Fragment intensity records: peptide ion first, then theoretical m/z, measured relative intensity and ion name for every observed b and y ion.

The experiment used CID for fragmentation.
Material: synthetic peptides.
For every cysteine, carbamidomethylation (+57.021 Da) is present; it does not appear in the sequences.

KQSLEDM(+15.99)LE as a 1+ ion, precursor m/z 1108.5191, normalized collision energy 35
457.277 6 b4
523.207 4 y4
586.320 21 b5
652.249 2 y5
701.346 80 b6
765.333 6 y6
848.382 16 b7
852.366 16 y7
961.466 100 b8
980.424 20 y8

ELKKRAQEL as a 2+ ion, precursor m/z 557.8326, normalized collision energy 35
243.134 14 b2
261.145 4 y2
363.735 4 b6^2
371.229 6 b3
372.722 7 y6^2
389.203 2 y3
427.764 19 b7^2
436.769 64 y7^2
460.240 6 y4
492.285 100 b8^2
493.311 71 y8^2
499.324 10 b4
616.341 31 y5
655.425 8 b5
726.462 9 b6
744.436 52 y6
854.521 3 b7
872.531 13 y7

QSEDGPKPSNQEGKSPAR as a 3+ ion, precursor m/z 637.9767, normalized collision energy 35
420.198 5 b8^2
430.241 19 y4
460.167 10 b4
558.336 5 y5
585.797 48 y11^2
615.357 33 y6
698.371 10 y13^2
726.881 100 y14^2
744.400 10 y7
784.395 19 y15^2
785.361 5 b15^2
848.916 19 y16^2
892.432 5 y17^2

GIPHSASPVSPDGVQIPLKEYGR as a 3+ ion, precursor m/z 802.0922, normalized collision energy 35
431.743 12 y7^2
492.257 6 b5
563.294 6 b6
630.359 35 y11^2
650.326 18 b7
651.328 6 b14^2
652.341 12 y5
715.357 12 b15^2
736.399 24 y13^2
771.899 6 b16^2
779.915 18 y14^2
862.478 47 y7
877.975 94 y16^2
921.491 71 y17^2
933.479 6 b10
957.010 53 y18^2
975.562 12 y8
1000.526 100 y19^2
1069.055 24 y20^2
1103.621 6 y9
1117.582 12 y21^2
1145.559 6 b12

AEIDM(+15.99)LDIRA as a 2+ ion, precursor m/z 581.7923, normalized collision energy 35
201.087 19 b2
246.156 27 y2
294.179 2 y5^2
314.171 10 b3
359.240 46 y3
367.697 5 y6^2
425.210 5 y7^2
429.198 11 b4
474.267 35 y4
481.752 100 y8^2
537.268 80 b9^2
546.274 11 y9^2
587.351 8 y5
689.317 15 b6
734.387 19 y6
804.344 27 b7
849.413 51 y7
917.428 25 b8
962.498 29 y8